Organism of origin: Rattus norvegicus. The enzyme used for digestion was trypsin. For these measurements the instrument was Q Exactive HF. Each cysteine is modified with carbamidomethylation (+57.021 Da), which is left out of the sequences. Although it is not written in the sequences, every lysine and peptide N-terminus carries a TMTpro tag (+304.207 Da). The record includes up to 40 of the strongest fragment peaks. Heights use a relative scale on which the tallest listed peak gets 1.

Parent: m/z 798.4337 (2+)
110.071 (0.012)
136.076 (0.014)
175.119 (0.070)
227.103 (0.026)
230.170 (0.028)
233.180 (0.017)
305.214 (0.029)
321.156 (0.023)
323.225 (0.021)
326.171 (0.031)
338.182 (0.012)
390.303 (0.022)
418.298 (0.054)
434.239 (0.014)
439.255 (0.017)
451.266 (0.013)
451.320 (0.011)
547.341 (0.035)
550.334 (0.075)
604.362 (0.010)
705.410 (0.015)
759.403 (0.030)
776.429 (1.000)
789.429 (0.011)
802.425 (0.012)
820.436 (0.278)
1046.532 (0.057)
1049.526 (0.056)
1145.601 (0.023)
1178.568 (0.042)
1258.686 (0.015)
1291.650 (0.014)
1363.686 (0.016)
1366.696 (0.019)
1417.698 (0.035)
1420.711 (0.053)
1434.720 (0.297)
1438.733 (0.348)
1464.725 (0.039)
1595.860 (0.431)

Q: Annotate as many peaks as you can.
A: 136.076 immonium Y, 175.119 y1, 227.103 int PE, 305.214 whole tag, 321.156 y2-NH3, 326.171 int PEV, 338.182 y2, 390.303 a1, 418.298 b1, 434.239 y3-NH3, 439.255 int PEVL, 451.266 y3, 547.341 b2, 550.334 y4, 604.362 b3, 705.410 b4, 759.403 y6-NH3, 776.429 y6, 789.429 prec-H2O 2+, 802.425 b5-H2O, 820.436 b5, 1046.532 b7, 1049.526 y9, 1145.601 b8, 1178.568 y10, 1258.686 b9, 1595.860 prec

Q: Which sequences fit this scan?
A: LEGTDPEVLYR [99%]